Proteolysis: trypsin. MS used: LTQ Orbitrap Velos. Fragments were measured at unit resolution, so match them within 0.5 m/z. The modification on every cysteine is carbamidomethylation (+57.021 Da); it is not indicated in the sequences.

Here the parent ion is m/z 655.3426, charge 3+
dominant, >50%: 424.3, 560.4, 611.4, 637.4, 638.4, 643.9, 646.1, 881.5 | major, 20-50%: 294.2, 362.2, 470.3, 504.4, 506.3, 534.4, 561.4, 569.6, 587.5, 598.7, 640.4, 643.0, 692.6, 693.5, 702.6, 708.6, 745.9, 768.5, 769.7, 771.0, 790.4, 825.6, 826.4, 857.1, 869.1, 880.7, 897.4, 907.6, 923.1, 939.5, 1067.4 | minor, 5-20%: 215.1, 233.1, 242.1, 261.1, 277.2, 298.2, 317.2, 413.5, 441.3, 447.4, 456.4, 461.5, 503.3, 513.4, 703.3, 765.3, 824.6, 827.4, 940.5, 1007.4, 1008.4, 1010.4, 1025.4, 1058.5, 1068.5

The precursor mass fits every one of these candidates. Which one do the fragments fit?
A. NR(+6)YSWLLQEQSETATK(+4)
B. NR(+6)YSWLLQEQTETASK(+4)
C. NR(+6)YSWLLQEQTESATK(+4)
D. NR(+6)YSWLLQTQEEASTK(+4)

Candidate A.

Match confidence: 99%
Fragment matches:
| m/z | ion |
|---|---|
| 277.2 | b2+ |
| 424.3 | y4+ |
| 470.3 | b7++ |
| 504.4 | y9-H2O++ |
| 513.4 | y9++ |
| 534.4 | b8++ |
| 598.7 | b9++ |
| 640.4 | y6+ |
| 768.5 | y7+ |
| 771.0 | b12++ |
| 826.4 | b6+ |
| 827.4 | b6+ 13C |
| 857.1 | b14++ |
| 897.4 | y8+ |
| 907.6 | b15++ |
| 939.5 | b7+ |
| 940.5 | b7+ 13C |
| 1025.4 | y9+ |
| 1067.4 | b8+ |
| 1068.5 | b8+ 13C |